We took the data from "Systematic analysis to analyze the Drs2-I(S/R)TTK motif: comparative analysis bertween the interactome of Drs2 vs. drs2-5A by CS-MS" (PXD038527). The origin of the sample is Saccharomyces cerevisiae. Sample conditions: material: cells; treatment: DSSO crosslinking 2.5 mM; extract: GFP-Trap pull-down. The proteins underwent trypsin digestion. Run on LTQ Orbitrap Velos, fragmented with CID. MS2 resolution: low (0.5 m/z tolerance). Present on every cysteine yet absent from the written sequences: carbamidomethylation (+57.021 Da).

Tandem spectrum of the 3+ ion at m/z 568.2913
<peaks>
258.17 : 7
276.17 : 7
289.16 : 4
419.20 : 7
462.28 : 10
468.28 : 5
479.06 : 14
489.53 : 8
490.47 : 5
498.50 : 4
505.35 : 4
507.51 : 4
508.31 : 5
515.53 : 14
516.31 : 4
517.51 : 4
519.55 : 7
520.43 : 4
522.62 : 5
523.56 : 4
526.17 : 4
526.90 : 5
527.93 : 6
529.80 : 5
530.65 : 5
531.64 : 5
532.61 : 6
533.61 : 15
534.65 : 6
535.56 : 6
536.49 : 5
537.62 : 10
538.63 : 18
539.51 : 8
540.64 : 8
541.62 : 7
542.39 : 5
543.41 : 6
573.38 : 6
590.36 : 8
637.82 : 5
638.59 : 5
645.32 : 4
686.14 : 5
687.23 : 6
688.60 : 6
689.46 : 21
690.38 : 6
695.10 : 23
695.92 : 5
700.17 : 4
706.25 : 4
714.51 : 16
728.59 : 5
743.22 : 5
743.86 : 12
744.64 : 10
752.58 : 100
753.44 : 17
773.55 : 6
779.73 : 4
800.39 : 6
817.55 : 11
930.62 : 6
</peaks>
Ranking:
1. AKDNSEKLQVQGEEK | firm
Matched intensity: 39%; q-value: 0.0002; From protein: Delta(24(24(1)))-sterol reductase ERG4 (ERG4, P25340); Residues: 2-16; Organism: Saccharomyces cerevisiae; Precursor neutral mass: 1701.852 Da; Stretches of unproven order: A1-K2, N4-E6, G12-E13, E14-K15
Marked peaks: [(276.17, "y2"), (462.28, "y4"), (590.36, "y5"), (689.46, "y6"), (817.55, "y7"), (930.62, "y8"), (695.10, "y12^2"), (752.58, "y13^2"), (645.32, "b6"), (773.55, "b7"), (714.51, "b13^2"), (690.38, "y6+i")]